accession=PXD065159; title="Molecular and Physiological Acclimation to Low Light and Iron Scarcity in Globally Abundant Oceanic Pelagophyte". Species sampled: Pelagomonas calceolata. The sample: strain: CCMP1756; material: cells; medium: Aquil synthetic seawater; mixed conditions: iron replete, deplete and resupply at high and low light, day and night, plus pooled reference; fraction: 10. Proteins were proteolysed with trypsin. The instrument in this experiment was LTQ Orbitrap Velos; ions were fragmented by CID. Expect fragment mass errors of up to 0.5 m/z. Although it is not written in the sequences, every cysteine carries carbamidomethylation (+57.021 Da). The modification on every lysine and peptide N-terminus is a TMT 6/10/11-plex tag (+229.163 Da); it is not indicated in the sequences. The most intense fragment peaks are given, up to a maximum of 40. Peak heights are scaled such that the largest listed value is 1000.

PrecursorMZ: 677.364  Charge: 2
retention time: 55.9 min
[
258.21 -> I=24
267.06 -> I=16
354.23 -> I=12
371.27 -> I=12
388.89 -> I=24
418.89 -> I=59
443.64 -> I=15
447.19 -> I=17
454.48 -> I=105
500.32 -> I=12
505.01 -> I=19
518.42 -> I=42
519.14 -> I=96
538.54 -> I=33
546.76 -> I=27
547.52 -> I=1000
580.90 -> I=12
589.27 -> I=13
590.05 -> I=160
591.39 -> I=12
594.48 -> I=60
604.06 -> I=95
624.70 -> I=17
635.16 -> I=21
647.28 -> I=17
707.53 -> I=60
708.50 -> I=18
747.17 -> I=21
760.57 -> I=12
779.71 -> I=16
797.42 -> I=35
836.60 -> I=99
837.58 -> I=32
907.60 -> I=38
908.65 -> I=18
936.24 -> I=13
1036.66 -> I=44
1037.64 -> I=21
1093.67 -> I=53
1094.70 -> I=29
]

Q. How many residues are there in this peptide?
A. 10 amino acid residues.

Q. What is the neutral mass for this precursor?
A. Mass (neutral) 1352.713 Da, computed as (m/z − 1.00728) × 2.

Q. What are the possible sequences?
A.
1. HNILEAEGIE - very high

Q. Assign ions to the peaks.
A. b5++ 418.89, b6++ 454.48, y5-H2O 500.32, y5 518.42, b7++ 519.14, b8++ 547.52, b3 594.48, b9++ 604.06, b4 707.53, b4 isotope 708.50, b5 836.60, b5 isotope 837.58, b6 907.60, b6 isotope 908.65, b7 1036.66, b7 isotope 1037.64, b8 1093.67, b8 isotope 1094.70

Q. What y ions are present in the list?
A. y5.

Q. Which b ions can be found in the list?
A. b3, b4, b5, b6, b7, b8 and b9.